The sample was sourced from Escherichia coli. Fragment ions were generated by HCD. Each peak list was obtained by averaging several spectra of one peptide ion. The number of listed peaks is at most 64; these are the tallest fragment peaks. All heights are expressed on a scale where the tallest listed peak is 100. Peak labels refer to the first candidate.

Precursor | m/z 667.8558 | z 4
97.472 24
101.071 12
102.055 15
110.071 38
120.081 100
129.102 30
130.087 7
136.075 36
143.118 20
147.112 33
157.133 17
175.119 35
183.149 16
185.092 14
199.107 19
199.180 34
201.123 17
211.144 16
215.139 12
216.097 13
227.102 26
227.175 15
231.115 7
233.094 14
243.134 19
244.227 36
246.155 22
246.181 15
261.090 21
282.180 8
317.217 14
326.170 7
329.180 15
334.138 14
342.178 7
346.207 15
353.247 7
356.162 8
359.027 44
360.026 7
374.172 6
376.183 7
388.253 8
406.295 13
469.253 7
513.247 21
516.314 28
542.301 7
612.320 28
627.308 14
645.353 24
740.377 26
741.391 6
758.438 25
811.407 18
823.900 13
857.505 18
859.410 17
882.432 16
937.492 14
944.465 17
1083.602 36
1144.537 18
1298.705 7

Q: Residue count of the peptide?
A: It contains 26 residues.

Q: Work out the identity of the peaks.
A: 147.112 is y1 +K; 346.207 is y3 +QA; 516.314 is y5 +GI; 645.353 is y6 +E; 758.438 is y7 +L; 857.505 is y8 +V; 1083.602 is y10 +PE; 542.301 is y10++; 1298.705 is y12 +NT; 211.144 is b2 +PL; 282.180 is b3 +A; 513.247 is b5 +C[Carbamidomethyl]A; 612.320 is b6 +V; 740.377 is b8 +AG; 811.407 is b9 +A; 1144.537 is b12 +AFD; 129.102 is y1-H2O; 130.087 is y1-NH3; 201.123 is y2-NH3; 329.180 is y3-NH3; 183.149 is a2; 199.107 is int(TP); 199.180 is int(II-CO); 215.139 is int(LE-CO); 216.097 is int(NT); 227.102 is int(PE); 227.175 is int(II); 243.134 is int(LE); 326.170 is int(PEV); 334.138 is int(AFD); 376.183 is int(FDI); 101.071 is imm Q; 102.055 is imm E; 120.081 is imm F; 741.391 is b8 isotope

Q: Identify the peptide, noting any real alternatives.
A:
- PLAC[Carbamidomethyl]AVAGAAFDIINTPEVLEGIQAK (prob. 0.99)